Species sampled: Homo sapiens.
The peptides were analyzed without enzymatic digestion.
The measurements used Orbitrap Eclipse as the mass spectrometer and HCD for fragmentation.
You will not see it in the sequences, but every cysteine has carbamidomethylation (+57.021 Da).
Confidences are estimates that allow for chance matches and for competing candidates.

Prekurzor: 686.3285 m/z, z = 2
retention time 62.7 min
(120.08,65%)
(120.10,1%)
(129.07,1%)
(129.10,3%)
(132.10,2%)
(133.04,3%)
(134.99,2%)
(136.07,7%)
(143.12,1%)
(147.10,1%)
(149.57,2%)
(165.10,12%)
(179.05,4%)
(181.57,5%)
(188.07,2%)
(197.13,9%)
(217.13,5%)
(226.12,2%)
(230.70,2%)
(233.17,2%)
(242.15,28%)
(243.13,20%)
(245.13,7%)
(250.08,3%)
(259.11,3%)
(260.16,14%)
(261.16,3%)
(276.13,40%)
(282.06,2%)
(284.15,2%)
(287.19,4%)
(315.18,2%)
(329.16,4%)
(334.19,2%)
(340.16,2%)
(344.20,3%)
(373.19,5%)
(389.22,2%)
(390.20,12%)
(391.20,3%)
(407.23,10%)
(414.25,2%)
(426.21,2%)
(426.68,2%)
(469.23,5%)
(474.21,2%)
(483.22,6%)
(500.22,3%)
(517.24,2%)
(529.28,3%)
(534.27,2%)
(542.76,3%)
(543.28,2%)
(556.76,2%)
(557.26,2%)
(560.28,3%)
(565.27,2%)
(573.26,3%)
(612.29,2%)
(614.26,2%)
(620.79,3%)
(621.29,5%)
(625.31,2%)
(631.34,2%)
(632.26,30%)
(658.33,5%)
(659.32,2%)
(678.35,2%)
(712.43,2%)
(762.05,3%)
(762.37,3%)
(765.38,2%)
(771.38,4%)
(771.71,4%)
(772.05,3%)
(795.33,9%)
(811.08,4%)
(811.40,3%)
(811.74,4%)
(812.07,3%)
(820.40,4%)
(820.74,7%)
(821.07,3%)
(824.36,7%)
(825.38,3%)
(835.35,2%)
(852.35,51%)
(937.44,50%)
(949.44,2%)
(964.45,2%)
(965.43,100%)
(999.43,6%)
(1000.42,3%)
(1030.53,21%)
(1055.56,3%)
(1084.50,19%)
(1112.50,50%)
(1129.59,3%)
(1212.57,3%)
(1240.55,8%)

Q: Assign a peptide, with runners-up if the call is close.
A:
* GDRSTDYGIFQI, probability 99%

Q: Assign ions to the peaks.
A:
965.43 → b9
120.08 → F immonium
852.35 → b8
937.44 → a9
1112.50 → b10
276.13 → internal FQ
632.26 → b6
242.15 → y2-H2O
243.13 → y2-NH3
1084.50 → a10
260.16 → y2
390.20 → y3-NH3
407.23 → y3
795.33 → b7
1240.55 → b11
136.07 → Y immonium
824.36 → a8
483.22 → b9++
621.29 → b11++ isotope
329.16 → b3
620.79 → b11++
261.16 → internal IF
1212.57 → a11
233.17 → internal IF-CO
517.24 → b5
132.10 → y1
426.68 → b8++
614.26 → b6-H2O
557.26 → b10++ isotope
556.76 → b10++
474.21 → b9-H2O++

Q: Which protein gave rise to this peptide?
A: Lysozyme C (LYZ, P61626), residues 66 to 77.